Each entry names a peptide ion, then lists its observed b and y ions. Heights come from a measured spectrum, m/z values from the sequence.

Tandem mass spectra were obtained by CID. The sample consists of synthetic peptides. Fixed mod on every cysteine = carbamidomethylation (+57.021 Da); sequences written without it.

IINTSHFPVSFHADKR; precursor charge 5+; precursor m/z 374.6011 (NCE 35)
140.085 [1] (y3+++)
152.111 [1] (y2++)
175.119 [11] (y1)
209.450 [3] (y5+++)
227.175 [17] (b2)
245.143 [6] (y4++)
258.473 [3] (y6+++)
287.484 [10] (y7+++)
303.214 [16] (y2)
313.672 [7] (y5++)
320.507 [2] (y8+++)
341.218 [3] (b3)
352.858 [16] (y9+++)
387.206 [10] (y6++)
401.880 [2] (y10+++)
407.216 [100] (b7++)
418.241 [3] (y3)
430.722 [97] (y7++)
442.266 [2] (b4)
447.567 [16] (y11+++)
455.743 [33] (b8++)
460.907 [5] (b12+++)
476.577 [16] (y12+++)
480.257 [7] (y8++)
489.278 [5] (y4)
505.277 [19] (b9++)
510.260 [16] (y13+++)
528.783 [12] (y9++)
548.274 [14] (y14+++)
565.626 [6] (b15+++)
602.317 [4] (y10++)
622.327 [1] (b11++)
626.337 [1] (y5)
666.357 [2] (b6)
670.847 [1] (y11++)
690.857 [1] (b12++)
714.363 [1] (y12++)
813.425 [5] (b7)
860.437 [1] (y7)

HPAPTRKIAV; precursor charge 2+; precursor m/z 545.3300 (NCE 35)
189.123 [1] (y2)
235.119 [34] (b2)
293.705 [1] (y5++)
302.207 [1] (y3)
306.156 [4] (b3)
330.682 [1] (b6++)
392.756 [11] (y7++)
394.730 [1] (b7++)
403.209 [1] (b4)
428.274 [3] (y8++)
430.302 [1] (y4)
451.272 [8] (b8++)
476.801 [100] (y9++)
486.791 [13] (b9++)
504.257 [1] (b5)
586.404 [1] (y5)
660.358 [1] (b6)
687.451 [1] (y6)
784.504 [24] (y7)
788.453 [1] (b7)
855.541 [44] (y8)
901.537 [1] (b8)
952.594 [14] (y9)

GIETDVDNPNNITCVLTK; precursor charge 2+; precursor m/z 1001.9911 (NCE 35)
300.155 [1] (b3)
361.245 [8] (y3)
401.203 [1] (b4)
460.313 [4] (y4)
516.230 [3] (b5)
580.311 [1] (y10++)
615.298 [9] (b6)
620.344 [11] (y5)
637.332 [1] (y11++)
721.391 [34] (y6)
730.325 [9] (b7)
744.380 [1] (y13++)
801.893 [1] (y14++)
834.475 [9] (y7)
844.368 [17] (b8)
852.417 [10] (y15++)
916.938 [6] (y16++)
941.421 [2] (b9)
948.518 [10] (y8)
973.480 [1] (y17++)
1055.464 [3] (b10)
1062.561 [6] (y9)
1159.614 [100] (y10)
1169.507 [3] (b11)
1273.657 [37] (y11)
1282.591 [15] (b12)
1383.639 [6] (b13)
1388.684 [43] (y12)
1487.752 [10] (y13)
1543.669 [3] (b14)
1602.779 [5] (y14)
1642.738 [10] (b15)
1703.827 [2] (y15)
1755.822 [6] (b16)
1832.870 [1] (y16)
1856.870 [3] (b17)

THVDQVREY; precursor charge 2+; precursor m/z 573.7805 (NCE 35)
182.081 [3] (y1)
227.108 [1] (b4++)
239.114 [54] (b2)
311.124 [1] (y2)
338.182 [32] (b3)
405.193 [1] (y6++)
418.722 [7] (b7++)
453.209 [14] (b4)
454.727 [1] (y7++)
467.225 [17] (y3)
483.244 [17] (b8++)
523.257 [36] (y8++)
566.293 [11] (y4)
581.268 [3] (b5)
680.336 [9] (b6)
694.352 [19] (y5)
809.379 [58] (y6)
836.437 [5] (b7)
908.447 [100] (y7)
965.480 [1] (b8)
1045.506 [1] (y8)

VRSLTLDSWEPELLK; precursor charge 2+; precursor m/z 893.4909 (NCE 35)
256.177 [1] (b2)
260.197 [1] (y2)
343.209 [1] (b3)
373.281 [6] (y3)
456.293 [2] (b4)
457.753 [1] (y7++)
502.324 [2] (y4)
557.341 [3] (b5)
558.782 [1] (y9++)
599.376 [46] (y5)
615.324 [1] (y10++)
642.833 [2] (b11++)
665.848 [1] (y11++)
670.425 [6] (b6)
707.354 [8] (b12++)
722.390 [1] (y12++)
728.419 [6] (y6)
763.896 [2] (b13++)
765.906 [2] (y13++)
785.452 [53] (b7)
820.438 [10] (b14++)
843.957 [3] (y14++)
872.484 [10] (b8)
914.498 [1] (y7)
1001.530 [47] (y8)
1058.563 [12] (b9)
1116.557 [6] (y9)
1187.605 [100] (b10)
1229.641 [3] (y10)
1284.658 [2] (b11)
1330.689 [4] (y11)
1413.701 [18] (b12)
1443.773 [1] (y12)
1526.785 [11] (b13)
1530.805 [3] (y13)
1639.869 [12] (b14)

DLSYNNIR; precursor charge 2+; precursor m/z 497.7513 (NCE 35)
175.119 [4] (y1)
229.118 [29] (b2)
288.203 [6] (y2)
316.150 [13] (b3)
340.180 [2] (y5++)
383.696 [20] (y6++)
402.246 [9] (y3)
440.238 [6] (y7++)
479.214 [8] (b4)
516.289 [23] (y4)
593.257 [2] (b5)
679.352 [30] (y5)
707.299 [2] (b6)
766.384 [100] (y6)
820.384 [4] (b7)
879.468 [1] (y7)

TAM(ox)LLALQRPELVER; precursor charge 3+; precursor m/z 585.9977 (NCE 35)
173.092 [2] (b2)
175.119 [1] (y1)
202.119 [1] (y3++)
304.162 [1] (y2)
320.127 [6] (b3)
323.182 [1] (y5++)
371.708 [2] (y6++)
403.230 [1] (y3)
433.212 [7] (b4)
449.759 [18] (y7++)
507.792 [25] (b9++)
513.788 [23] (y8++)
516.314 [1] (y4)
546.296 [12] (b5)
556.318 [1] (b10++)
570.330 [21] (y9++)
605.849 [85] (y10++)
617.333 [7] (b6)
645.357 [1] (y5)
662.391 [34] (y11++)
677.382 [1] (b12++)
718.933 [65] (y12++)
726.916 [1] (b13++)
730.417 [5] (b7)
742.409 [18] (y6)
792.451 [100] (y13++)
827.969 [2] (y14++)
858.475 [3] (b8)
1014.576 [1] (b9)
1026.569 [1] (y8)

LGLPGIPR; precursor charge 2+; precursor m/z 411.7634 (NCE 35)
171.113 [3] (b2)
175.119 [1] (y1)
270.169 [66] (y5++)
272.172 [5] (y2)
284.197 [34] (b3)
326.711 [15] (y6++)
355.221 [1] (y7++)
381.250 [2] (b4)
385.256 [1] (y3)
438.271 [1] (b5)
442.277 [5] (y4)
539.330 [100] (y5)
551.355 [5] (b6)
648.408 [1] (b7)
652.414 [1] (y6)
709.436 [2] (y7)

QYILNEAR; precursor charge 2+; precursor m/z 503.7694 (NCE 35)
175.119 [5] (y1)
245.124 [1] (y4++)
246.156 [29] (y2)
292.129 [13] (b2)
301.666 [1] (y5++)
358.208 [25] (y6++)
375.199 [41] (y3)
405.213 [14] (b3)
439.740 [1] (y7++)
489.242 [100] (y4)
518.297 [2] (b4)
602.326 [95] (y5)
632.340 [1] (b5)
715.410 [41] (y6)
761.383 [5] (b6)
832.420 [1] (b7)
878.473 [1] (y7)

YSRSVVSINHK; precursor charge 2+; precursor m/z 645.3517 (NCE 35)
251.103 [2] (b2)
284.172 [9] (y2)
297.156 [1] (b5++)
349.203 [1] (y6++)
390.206 [2] (b7++)
398.215 [11] (y3)
407.204 [6] (b3)
442.253 [4] (y8++)
494.236 [6] (b4)
503.769 [3] (b9++)
511.299 [5] (y4)
520.304 [4] (y9++)
563.820 [37] (y10++)
572.299 [52] (b10++)
593.304 [14] (b5)
598.331 [23] (y5)
692.373 [38] (b6)
697.399 [6] (y6)
779.405 [13] (b7)
796.468 [2] (y7)
883.500 [8] (y8)
892.489 [37] (b8)
1006.532 [100] (b9)
1039.601 [2] (y9)
1126.633 [9] (y10)
1143.591 [34] (b10)

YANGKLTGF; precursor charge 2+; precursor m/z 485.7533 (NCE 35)
166.086 [12] (y1)
223.108 [11] (y2)
235.108 [36] (b2)
283.171 [1] (y5++)
324.155 [6] (y3)
324.179 [6] (b6++)
349.151 [7] (b3)
368.703 [5] (y7++)
403.214 [18] (b8++)
404.222 [9] (y8++)
406.172 [3] (b4)
437.239 [4] (y4)
534.267 [3] (b5)
565.334 [4] (y5)
622.356 [21] (y6)
647.351 [8] (b6)
736.399 [100] (y7)
748.399 [17] (b7)
805.420 [15] (b8)
807.436 [14] (y8)

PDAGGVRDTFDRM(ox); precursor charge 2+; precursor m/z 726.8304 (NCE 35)
213.087 [1] (b2)
284.124 [1] (b3)
322.154 [6] (y2)
327.172 [1] (b7++)
341.146 [1] (b4)
398.167 [1] (b5)
435.209 [1] (b9++)
437.181 [1] (y3)
478.716 [1] (y7++)
497.235 [1] (b6)
508.743 [1] (b10++)
528.251 [1] (y8++)
556.761 [3] (y9++)
566.257 [1] (b11++)
584.250 [1] (y4)
585.272 [1] (y10++)
620.791 [100] (y11++)
644.307 [7] (b12++)
653.337 [13] (b7)
678.304 [1] (y12++)
685.297 [10] (y5)
768.363 [10] (b8)
800.324 [1] (y6)
869.411 [1] (b9)
956.425 [1] (y7)
1016.480 [1] (b10)
1055.494 [1] (y8)
1112.515 [1] (y9)
1131.506 [17] (b11)
1169.537 [1] (y10)
1287.608 [1] (b12)

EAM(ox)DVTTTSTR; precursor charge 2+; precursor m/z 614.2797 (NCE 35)
175.119 [1] (y1)
201.087 [1] (b2)
276.167 [3] (y2)
283.151 [1] (y5++)
333.674 [1] (y6++)
348.122 [1] (b3)
363.199 [17] (y3)
463.149 [2] (b4)
464.246 [14] (y4)
514.240 [10] (y9++)
549.758 [1] (y10++)
562.218 [13] (b5)
565.294 [26] (y5)
663.265 [2] (b6)
666.342 [100] (y6)
764.313 [1] (b7)
765.410 [6] (y7)
865.361 [2] (b8)
880.437 [9] (y8)
952.393 [1] (b9)
1027.472 [1] (y9)
1053.440 [1] (b10)